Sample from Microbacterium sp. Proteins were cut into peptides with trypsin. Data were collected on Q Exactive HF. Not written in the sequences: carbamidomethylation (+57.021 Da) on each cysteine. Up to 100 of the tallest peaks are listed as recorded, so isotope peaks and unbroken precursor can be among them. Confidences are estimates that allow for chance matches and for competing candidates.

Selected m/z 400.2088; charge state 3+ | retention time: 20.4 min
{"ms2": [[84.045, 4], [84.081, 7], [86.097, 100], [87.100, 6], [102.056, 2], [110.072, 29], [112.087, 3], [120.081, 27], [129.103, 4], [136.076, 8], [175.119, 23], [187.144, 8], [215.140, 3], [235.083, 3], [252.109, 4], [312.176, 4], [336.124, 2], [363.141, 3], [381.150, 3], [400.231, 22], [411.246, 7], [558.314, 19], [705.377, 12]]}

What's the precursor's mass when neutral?
1197.605 Da; that is (m/z − 1.00728) times 3.

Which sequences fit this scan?
IENHFFVHR 0.99

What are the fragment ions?
immonium L/I = 86.097 | immonium H = 110.072 | immonium F = 120.081 | y(1)+ = 175.119 | y(4)+ = 558.314 | y(5)+ = 705.377 | y(3)+ = 411.246 | immonium L/I iso1 = 87.100 | int NH = 252.109 | immonium E-H2O = 84.045 | y(2)+ = 312.176 | a(2)+ = 215.140 | int ENH-H2O = 363.141 | int ENH = 381.150 | immonium R-NH3 = 112.087 | immonium E = 102.056